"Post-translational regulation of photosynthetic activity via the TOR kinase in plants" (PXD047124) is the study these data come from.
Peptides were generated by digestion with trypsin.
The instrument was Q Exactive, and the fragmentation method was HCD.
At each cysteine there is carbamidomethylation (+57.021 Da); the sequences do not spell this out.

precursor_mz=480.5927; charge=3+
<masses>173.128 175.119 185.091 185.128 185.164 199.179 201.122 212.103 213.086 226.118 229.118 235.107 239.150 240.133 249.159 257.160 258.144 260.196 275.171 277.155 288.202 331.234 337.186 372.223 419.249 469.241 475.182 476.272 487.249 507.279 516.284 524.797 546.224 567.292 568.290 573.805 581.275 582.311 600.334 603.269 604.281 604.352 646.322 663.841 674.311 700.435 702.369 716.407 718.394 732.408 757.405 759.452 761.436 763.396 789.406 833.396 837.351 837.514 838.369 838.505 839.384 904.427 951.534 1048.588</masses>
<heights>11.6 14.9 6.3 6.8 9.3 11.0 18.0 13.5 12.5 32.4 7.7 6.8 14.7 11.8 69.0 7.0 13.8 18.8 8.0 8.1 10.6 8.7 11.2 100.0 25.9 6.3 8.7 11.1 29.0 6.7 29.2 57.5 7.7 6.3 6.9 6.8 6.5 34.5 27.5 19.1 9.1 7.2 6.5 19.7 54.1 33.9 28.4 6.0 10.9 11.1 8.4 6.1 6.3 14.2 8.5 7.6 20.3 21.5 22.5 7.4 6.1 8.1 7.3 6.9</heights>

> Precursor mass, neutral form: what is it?
Take the m/z, subtract 1.00728, multiply what remains by 3, and you get 1438.756 Da.

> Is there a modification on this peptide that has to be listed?
No, nothing to report.

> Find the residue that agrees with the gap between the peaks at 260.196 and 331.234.
The gap is 71.038, which matches alanine (A), residue mass 71.037.

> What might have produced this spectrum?
1. LYDPNHGALQALK - 99%

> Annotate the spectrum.
y2 at 260.196 | y3 at 331.234 | y7 at 700.435 | y8++ at 419.249 | y9 at 951.534 | y9++ at 476.272 | y10 at 1048.588 | y10++ at 524.797 | y11++ at 582.311 | y12++ at 663.841 | b2 at 277.155 | b5 at 603.269 | y10-NH3++ at 516.284 | a2 at 249.159
Likely also present: KPDFDAYIDPQK [z=3] - y2 at 275.171 | y3 at 372.223 | y4 at 487.249 | y5 at 600.334 | b6 at 674.311 | y6 at 763.396